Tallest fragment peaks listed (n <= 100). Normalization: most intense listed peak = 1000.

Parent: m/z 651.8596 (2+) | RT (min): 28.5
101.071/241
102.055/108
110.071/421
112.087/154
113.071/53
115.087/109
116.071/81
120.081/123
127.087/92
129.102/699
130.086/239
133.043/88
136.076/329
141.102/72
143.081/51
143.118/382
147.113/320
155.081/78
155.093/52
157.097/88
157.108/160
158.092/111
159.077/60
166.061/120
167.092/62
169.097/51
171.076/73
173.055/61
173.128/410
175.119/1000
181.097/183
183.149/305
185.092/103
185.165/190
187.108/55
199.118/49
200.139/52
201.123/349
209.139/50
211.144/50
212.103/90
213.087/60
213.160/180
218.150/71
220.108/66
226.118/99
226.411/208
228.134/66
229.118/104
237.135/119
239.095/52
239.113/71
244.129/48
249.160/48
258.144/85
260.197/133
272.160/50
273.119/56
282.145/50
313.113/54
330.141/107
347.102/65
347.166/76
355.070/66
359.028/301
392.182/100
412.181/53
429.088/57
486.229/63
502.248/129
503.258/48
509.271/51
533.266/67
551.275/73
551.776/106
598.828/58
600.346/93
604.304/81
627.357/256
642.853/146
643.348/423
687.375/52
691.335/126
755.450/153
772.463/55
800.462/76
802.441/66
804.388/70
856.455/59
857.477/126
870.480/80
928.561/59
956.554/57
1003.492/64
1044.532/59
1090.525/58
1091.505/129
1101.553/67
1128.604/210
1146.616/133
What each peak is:
ion	m/z
y1	175.119
p-17^2	643.348
b12	1128.604
y1-18	157.108
imm(R-17)	112.087
p-18^2	642.853
y12	1146.616
b9	857.477
y1-17	158.092
y3-17	330.141
b6	600.346
internal SGI	258.144
y3	347.166
b8	800.462
y8	802.441
y5-17	486.229
a10	928.561
b10	956.554
y2-17	273.119
a8	772.463
b7	687.375
y5	503.258
Peptide call: RSSGIVSLGVGDR (prob. 99%)
Modifications: none
Formula: C53H95N19O19
Error: -0.4 ppm
Explained intensity: 26%
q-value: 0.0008
Order not fixed by the main ion series: S2-I5, G11-D12

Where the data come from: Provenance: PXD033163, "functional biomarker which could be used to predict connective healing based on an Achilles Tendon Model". Biological source: Homo sapiens. Sample details: material: Achilles tendon biopsy; clinical group: acute Achilles tendon rupture; method: C18 nanoLC, Q Exactive HF, data-dependent HCD. The proteins were cleaved with trypsin. How were the ions fragmented? By HCD.